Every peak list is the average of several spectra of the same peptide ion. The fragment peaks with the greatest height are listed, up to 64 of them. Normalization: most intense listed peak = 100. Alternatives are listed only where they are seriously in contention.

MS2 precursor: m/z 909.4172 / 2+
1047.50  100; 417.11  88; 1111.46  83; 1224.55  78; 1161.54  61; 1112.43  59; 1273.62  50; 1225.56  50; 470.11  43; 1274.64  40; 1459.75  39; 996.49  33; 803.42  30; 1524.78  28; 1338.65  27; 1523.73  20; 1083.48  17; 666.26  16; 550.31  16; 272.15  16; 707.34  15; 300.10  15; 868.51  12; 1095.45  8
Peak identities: y4 550.31, y8 996.49, y9 1111.46, y10 1224.55, y12 1523.73, b5 707.34, y9 iso1 1112.43, y10 iso1 1225.56
Putative IDs:
1. M(ox)M(ox)WLIDELGM(ox)EVFR: 85%
Bonds covered: 5 of 13
From protein: Ferredoxin--nitrite reductase, chloroplastic (NIR, P17847)
Taxon: Zea mays
Residues whose order the peaks leave open: W3-L4, E7-M10, E11-R14

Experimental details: Species sampled: Zea mays. Spectra were acquired by HCD fragmentation. Fragment m/z values are accurate only to about 0.5.